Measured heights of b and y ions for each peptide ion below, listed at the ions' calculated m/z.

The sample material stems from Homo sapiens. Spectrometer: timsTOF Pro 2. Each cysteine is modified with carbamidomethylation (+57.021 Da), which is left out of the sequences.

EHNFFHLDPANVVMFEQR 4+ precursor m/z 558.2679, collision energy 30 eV
```
267.109 <23> = b2
303.178 <22> = y2
355.668 <16> = y5²⁺
381.152 <14> = b3
405.202 <38> = y6²⁺
406.677 <24> = b6²⁺
432.220 <26> = y3
520.733 <35> = b8²⁺
528.220 <5> = b4
547.277 <31> = y9²⁺
569.259 <33> = b9²⁺
579.289 <39> = y4
604.778 <50> = b10²⁺
653.316 <25> = y11²⁺
661.799 <26> = b11²⁺
675.289 <5> = b5
710.329 <100> = y5
711.333 <54> = b12²⁺
809.397 <53> = y6
812.347 <24> = b6
925.432 <11> = b7
925.456 <5> = y15²⁺
1022.509 <13> = y8
1040.458 <21> = b8
```

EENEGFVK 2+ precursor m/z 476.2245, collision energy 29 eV
```
246.181 <40> = y2
259.092 <19> = b2
373.135 <25> = b3
393.250 <34> = y3
450.271 <100> = y4
502.178 <23> = b4
559.199 <24> = b5
579.314 <86> = y5
693.357 <39> = y6
822.399 <9> = y7
```

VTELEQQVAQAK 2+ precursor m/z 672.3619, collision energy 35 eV
```
330.166 <100> = b3
346.208 <58> = y3
417.246 <36> = y4
443.250 <88> = b4
516.314 <68> = y5
572.293 <17> = b5
644.373 <43> = y6
700.351 <22> = b6
772.431 <64> = y7
901.474 <32> = y8
927.478 <32> = b8
1014.558 <31> = y9
1126.574 <14> = b10
1143.600 <65> = y10
```